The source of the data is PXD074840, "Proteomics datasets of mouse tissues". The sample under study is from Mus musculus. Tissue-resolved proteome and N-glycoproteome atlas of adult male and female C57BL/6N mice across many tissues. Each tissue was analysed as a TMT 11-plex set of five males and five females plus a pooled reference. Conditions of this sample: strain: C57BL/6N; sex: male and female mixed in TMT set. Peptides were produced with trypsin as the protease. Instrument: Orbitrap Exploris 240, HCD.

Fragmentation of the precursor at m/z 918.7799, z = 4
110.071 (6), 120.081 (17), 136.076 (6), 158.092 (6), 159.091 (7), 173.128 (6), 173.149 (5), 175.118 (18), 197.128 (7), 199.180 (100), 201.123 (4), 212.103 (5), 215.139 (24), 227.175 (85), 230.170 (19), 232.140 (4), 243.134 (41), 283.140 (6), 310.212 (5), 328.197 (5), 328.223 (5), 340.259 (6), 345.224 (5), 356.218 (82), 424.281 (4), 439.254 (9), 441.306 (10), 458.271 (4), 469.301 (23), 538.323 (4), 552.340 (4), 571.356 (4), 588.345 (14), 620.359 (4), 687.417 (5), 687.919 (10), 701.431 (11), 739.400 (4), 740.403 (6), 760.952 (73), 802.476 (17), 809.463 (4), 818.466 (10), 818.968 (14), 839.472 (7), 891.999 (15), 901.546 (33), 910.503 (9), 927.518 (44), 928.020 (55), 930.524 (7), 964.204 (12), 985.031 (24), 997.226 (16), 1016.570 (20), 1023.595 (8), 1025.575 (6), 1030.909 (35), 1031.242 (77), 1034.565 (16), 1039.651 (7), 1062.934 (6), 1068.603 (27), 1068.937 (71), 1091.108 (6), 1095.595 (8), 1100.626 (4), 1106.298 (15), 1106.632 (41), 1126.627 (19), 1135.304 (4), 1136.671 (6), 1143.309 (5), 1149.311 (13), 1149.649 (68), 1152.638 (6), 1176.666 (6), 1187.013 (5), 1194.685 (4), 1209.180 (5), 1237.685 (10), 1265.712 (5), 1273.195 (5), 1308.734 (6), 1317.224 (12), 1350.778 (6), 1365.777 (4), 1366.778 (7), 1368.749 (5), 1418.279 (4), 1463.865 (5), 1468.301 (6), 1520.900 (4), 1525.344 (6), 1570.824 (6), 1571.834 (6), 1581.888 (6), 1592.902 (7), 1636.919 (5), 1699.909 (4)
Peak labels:
175.12,y1
232.14,y2
345.22,y3
588.35,y6
701.43,y7
802.48,y8
901.55,y9
1016.57,y10
687.42,y11++
1520.90,y12
760.95,y12++
818.47,y13++
892.00,y14++
927.52,y15++
985.03,y16++
1034.57,y17++
1091.11,y18++
1126.63,y19++
1317.22,y23++
930.52,y24+++
964.20,y25+++
997.23,y26+++
1030.91,y27+++
1068.60,y28+++
1106.30,y29+++
1149.31,y30+++
1187.01,y31+++
227.18,b2
356.22,b3
469.30,b4
1039.65,b9
158.09,y1-NH3
328.20,y3-NH3
809.46,y13-H2O++
199.18,a2
328.22,a3
441.31,a4
173.13,int(TV-CO)
197.13,int(LT-H2O)
201.12,int(TV)
212.10,int(PN)
215.14,int(LT)
243.13,int(LE)
283.14,int(PNA)
458.27,int(TVTR)
620.36,int(DFK[+229.1629])
120.08,imm F
230.17,whole tag
818.97,y13++ M+1
928.02,y15++ M+1
1031.24,y27+++ M+1
1068.94,y28+++ M+1
1106.63,y29+++ M+1
Best match: ILELLTVTRPNAVALVDAFDFK[+229.1629]DVTLGSVLGR
Posterior probability: 0.99
Mods: a TMT 6/10/11-plex tag on K22
Calculated monoisotopic mass: 3671.0865 Da
Intensity explained: 78%
Backbone bonds with an ion: 26 of 31
Residues the ladder does not order: P10-V13, G27-V29